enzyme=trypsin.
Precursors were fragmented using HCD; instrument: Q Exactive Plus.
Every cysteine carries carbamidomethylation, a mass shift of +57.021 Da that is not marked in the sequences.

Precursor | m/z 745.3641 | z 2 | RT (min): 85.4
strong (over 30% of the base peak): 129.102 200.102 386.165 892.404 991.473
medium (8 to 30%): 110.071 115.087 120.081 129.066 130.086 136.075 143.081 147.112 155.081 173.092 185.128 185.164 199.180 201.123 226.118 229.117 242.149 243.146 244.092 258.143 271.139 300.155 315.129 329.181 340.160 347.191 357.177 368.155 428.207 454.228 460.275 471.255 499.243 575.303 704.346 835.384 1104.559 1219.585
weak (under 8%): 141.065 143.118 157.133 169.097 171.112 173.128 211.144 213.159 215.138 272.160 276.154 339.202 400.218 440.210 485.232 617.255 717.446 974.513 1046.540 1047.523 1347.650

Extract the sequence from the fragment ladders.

The 2+ precursor ion, m/z 745.3641, has neutral mass 1488.714 Da.

With water plus a proton (19.018) as the starting point, the y ladder from the C-terminus reads:
y1 147.112: +128.094 = K
y2 276.154: +129.042 = E
y3 347.191: +71.037 = A
y4 460.275: +113.084 = L/I
y5 575.303: +115.028 = D
y6 704.346: +129.043 = E
y7 835.384: +131.038 = M
y8 892.404: +57.020 = G
y9 991.473: +99.069 = V
y10 1104.559: +113.086 = L/I
y11 1219.585: +115.026 = D
y(n) 1347.650: +128.065 = a gap (could be Q, or A + G, in either order)
Whole peptide (MH+) minus the last y ion: 142.07 = maybe A + A

b ions read from the N-terminal end; the starting point is a proton (1.007):
b2 143.081: +142.074 = maybe A + A
b3 200.102: +57.021 = G
b4 271.139: +71.037 = A
b5 386.165: +115.026 = D

From these steps alone: [142.074 Da]GADLVGMEDLAEK. I and L are not distinguished.

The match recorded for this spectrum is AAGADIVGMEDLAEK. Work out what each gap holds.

142.074 = AA (calculated 142.074)
Peptide mass: 1488.713 Da (calculated).

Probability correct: 99%
Fragment annotation:
ion	m/z
a2	115.087
internal AG	129.066
y1-H2O	129.102
y1-NH3	130.086
b2	143.081
y1	147.112
internal LA-CO	157.133
internal LA	185.128
internal IV-CO	185.164
b3	200.102
internal DI-CO	201.123
internal IV	213.159
internal DI	229.117
a4	243.146
internal GAD	244.092
y2-H2O	258.143
b4	271.139
y2	276.154
internal ADI	300.155
internal AGAD	315.129
y3-H2O	329.181
y3	347.191
internal GADI	357.177
b5-H2O	368.155
b5	386.165
y4	460.275
y5	575.303
y6	704.346
y7	835.384
y8	892.404
y9	991.473
y10	1104.559
y11	1219.585
y13	1347.650